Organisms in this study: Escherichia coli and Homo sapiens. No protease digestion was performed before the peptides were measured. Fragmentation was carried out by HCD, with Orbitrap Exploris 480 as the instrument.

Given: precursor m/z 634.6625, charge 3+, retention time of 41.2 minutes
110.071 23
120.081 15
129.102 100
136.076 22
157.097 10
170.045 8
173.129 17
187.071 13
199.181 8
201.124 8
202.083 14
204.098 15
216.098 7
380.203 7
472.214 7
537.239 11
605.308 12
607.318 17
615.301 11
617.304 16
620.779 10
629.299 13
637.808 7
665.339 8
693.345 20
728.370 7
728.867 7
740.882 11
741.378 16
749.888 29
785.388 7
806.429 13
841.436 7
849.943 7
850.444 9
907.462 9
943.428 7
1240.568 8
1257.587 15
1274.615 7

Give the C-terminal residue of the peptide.
Alanine (A).

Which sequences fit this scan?
GVNHEKYDNSLKIISNA
Posterior probability: 0.99

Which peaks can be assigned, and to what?
204.098 y2+, 157.097 b2+, 537.239 b5+, 665.339 b6+, 943.428 b8+, 472.214 b8++, 1257.587 b11+, 629.299 b11++, 693.345 b12++, 749.888 b13++, 806.429 b14++, 849.943 b15++, 187.071 y2-NH3+, 1240.568 b11-NH3+, 620.779 b11-NH3++, 740.882 b13-H2O++, 741.378 b13-NH3++, 841.436 b15-NH3++, 129.102 a2+, 173.129 internal-SL-CO, 201.124 internal-SL, 202.083 internal-NS, 110.071 imm. H, 136.076 imm. Y, 850.444 b15++ iso1

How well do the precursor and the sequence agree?
Compared with the calculated m/z (634.6620), the error amounts to +0.7 ppm.

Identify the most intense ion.
Peak m/z 129.102 -> a2+: the first 2 residues (GV), charge 1+, minus CO.

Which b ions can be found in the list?
b2, b5, b6, b8, b11, b12, b13, b14 and b15.